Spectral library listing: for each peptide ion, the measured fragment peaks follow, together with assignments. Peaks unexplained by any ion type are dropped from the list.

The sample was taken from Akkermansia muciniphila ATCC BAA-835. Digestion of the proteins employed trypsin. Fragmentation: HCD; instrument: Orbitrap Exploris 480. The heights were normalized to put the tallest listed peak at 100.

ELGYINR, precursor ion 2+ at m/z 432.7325
735.417=5 y6
622.330=100 y5
605.302=4 y5-NH3
565.308=14 y4
445.210=2 b4-H2O
402.245=63 y3
385.219=5 y3-NH3
289.161=26 y2
283.159=2 y4^2+
272.135=8 y2-NH3
243.133=4 b2
225.123=14 b2-H2O
221.092=3 GY internal
215.139=57 a2
193.097=19 GY-CO internal
175.119=12 y1
171.112=1 LG internal
158.092=1 y1-NH3
136.075=41 imm(Y)
102.055=4 a1
ID confidence: 0.98

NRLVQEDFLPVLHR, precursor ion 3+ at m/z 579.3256
1115.583=10 b9
1087.588=8 a9
1002.500=37 b8
855.432=54 b7
734.469=7 y6
621.383=100 y5
611.362=10 b5
604.359=5 y5-NH3
524.331=9 y4
483.304=13 b4
428.220=5 b7^2+
425.262=13 y3
311.195=21 y5^2+
197.128=5 PV internal
175.119=13 y1
169.133=7 PV-CO internal
120.081=45 imm(F)
110.071=8 imm(H)
ID confidence: 0.99